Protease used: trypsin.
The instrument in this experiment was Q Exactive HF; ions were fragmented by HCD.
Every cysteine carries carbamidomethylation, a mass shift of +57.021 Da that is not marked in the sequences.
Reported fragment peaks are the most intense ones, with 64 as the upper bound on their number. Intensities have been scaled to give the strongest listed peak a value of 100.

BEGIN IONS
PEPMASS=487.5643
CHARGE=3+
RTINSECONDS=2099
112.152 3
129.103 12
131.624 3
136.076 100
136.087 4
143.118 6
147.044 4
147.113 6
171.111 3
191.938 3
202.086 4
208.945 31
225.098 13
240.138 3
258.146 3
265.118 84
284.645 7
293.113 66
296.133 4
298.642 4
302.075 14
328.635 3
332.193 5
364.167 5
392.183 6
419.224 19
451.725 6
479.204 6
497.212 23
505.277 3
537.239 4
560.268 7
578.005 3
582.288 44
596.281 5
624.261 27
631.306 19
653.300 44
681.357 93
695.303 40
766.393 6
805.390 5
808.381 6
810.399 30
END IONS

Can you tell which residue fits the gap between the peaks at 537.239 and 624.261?
A residue mass of 87.032, that of serine (S), matches the observed gap of 87.022.

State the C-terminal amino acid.
Lysine, K.

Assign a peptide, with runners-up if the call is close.
SHASNVGIASNM(ox)EK (prob. 0.99)

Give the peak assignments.
653.300: b7+; 695.303: y6+; 624.261: y5+; 497.212: b5+; 631.306: y6-CH4SO+; 225.098: b2+; 129.103: y1-H2O+; 560.268: y5-CH4SO+; 479.204: b5-H2O+; 808.381: y7+; 147.113: y1+; 766.393: b8+; 596.281: b6+; 537.239: y4+; 296.133: b3+; 298.642: b6++; 258.146: y2-H2O+
Probable co-eluting peptide: YEVYSGQK [z=2] - 293.113: b2+; 332.193: y3+; 392.183: b3+; 419.224: y4+; 582.288: y5+; 681.357: y6+; 810.399: y7+